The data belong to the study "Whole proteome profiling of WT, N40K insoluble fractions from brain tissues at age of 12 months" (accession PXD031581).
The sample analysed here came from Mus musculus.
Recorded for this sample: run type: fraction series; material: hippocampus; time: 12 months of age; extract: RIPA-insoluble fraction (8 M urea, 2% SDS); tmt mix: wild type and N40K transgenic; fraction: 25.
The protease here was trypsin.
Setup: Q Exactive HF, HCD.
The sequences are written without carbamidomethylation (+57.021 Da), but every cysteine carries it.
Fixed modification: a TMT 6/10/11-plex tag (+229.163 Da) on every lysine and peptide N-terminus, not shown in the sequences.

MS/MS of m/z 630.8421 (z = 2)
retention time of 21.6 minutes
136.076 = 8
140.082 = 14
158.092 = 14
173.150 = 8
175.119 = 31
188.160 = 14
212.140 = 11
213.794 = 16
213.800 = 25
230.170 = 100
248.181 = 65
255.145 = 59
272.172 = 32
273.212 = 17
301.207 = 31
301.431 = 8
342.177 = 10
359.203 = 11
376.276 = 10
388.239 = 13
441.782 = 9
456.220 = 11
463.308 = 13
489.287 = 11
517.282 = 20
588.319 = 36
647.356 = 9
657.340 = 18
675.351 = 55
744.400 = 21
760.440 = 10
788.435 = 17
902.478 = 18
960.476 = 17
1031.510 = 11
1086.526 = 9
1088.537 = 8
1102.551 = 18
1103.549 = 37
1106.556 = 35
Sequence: ASEASLNSPR (0.99)
Calculated monoisotopic mass: 1259.6673 Da
Explained intensity: 64%
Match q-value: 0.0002
Protein match: Teneurin-1 (Tenm1, Q9WTS4)
Residues: 1306-1315
Peak identities: 175.119 y1+, 272.172 y2+, 359.203 y3+, 744.400 y7+, 960.476 y9+, 301.207 b1+, 388.239 b2+, 517.282 b3+, 588.319 b4+, 675.351 b5+, 788.435 b6+, 902.478 b7+, 158.092 y1-NH3+, 255.145 y2-NH3+, 342.177 y3-NH3+, 456.220 y4-NH3+, 657.340 b5-H2O+, 273.212 a1+, 489.287 a3+, 647.356 a5+, 760.440 a6+, 230.170 tag ion